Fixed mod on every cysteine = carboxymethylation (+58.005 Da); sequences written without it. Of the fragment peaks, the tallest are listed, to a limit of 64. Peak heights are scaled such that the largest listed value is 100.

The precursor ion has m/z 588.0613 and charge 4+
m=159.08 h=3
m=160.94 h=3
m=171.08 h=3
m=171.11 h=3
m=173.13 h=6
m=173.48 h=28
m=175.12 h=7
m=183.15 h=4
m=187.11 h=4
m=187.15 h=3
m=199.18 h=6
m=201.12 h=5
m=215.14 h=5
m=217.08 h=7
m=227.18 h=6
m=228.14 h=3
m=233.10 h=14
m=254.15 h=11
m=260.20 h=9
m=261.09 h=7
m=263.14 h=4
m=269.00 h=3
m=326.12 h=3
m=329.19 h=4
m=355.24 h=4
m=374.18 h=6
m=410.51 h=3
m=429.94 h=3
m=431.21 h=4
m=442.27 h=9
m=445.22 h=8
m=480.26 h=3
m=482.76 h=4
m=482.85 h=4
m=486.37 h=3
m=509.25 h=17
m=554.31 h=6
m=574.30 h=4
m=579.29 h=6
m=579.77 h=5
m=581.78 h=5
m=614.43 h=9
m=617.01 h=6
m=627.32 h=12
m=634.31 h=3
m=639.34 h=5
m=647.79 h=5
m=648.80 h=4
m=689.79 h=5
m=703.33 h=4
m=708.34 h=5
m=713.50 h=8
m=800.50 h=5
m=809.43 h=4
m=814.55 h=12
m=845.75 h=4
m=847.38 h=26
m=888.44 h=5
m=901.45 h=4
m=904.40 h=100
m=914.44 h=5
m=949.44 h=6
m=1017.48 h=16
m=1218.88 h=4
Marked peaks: 260.20 y_2+ +IK, 187.15 y_3++ +L, 486.37 y_4+ +L, 614.43 y_5+ +Q, 713.50 y_6+ +V, 814.55 y_7+ +T, 261.09 b_2+ +M(+31.99)P, 374.18 b_3+ +L, 445.22 b_4+ +A, 647.79 b_12++, 233.10 a_2+
Candidates, best first: {"M(+31.99)PLATSTDHGHNLQTVQLLIK": "probable"}
Elemental formula: C101H169N29O33S | Calculated monoisotopic mass: 2348.2158 Da | Precursor error: +0.1 ppm | Intensity explained: 17% | Neutral mass: 2348.216 Da

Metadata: Sample species: Sus scrofa. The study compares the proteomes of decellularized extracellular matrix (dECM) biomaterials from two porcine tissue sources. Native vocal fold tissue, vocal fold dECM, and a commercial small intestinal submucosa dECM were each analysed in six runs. Sample conditions: material: small intestinal submucosa; treatment: decellularized (commercial). Peptides were produced with trypsin as the protease. Analysis was carried out on Orbitrap Fusion.